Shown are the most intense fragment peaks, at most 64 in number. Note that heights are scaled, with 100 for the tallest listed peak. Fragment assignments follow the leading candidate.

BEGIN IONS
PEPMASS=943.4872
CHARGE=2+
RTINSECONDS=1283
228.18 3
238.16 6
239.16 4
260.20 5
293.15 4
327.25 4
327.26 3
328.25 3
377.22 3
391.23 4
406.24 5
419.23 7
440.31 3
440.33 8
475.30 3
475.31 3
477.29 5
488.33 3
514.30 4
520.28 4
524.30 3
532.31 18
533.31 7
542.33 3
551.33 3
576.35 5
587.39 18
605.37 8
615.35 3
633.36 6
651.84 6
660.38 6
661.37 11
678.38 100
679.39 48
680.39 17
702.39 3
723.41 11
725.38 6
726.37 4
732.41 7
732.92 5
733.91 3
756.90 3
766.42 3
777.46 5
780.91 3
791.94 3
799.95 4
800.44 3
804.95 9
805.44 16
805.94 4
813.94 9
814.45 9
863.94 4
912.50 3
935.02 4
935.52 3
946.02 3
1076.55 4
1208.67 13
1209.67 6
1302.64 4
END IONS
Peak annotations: 260.20 is y2+ | 524.30 is y4+ | 678.38 is y6+ | 777.46 is y7+ | 293.15 is b2+ | 520.28 is b4+ | 633.36 is b5+ | 1208.67 is b10+ | 813.94 is b14++ | 660.38 is y6-H2O+ | 661.37 is y6-NH3+ | 615.35 is b5-H2O+ | 723.41 is b13-H2O++ | 804.95 is b14-H2O++ | 605.37 is a5+ | 702.39 is a6+ | 679.39 is y6+ iso1 | 1209.67 is b10+ iso1
Sequences that fit:
#1 EYLNLPEHIVPGTYIQ | 99%
Elemental formula: C88H132N20O26
Precursor error: -1.2 ppm
Cleavages seen: 7 of 15
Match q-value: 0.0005
Termini: one end was not made by the enzyme
Order not fixed by the main ion series: E1-Y2, L3-N4, P6-I9, P11-G12, T13-Y14, I15-Q16

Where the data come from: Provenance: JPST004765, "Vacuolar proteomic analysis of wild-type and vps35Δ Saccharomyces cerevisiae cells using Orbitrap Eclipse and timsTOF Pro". Source species: Saccharomyces cerevisiae. Conditions of this sample: strain: BY4741; material: isolated vacuoles; genotype: vps35 deletion; time: stationary phase. Cleavage enzyme: trypsin. Fragment tolerance: 0.5 m/z.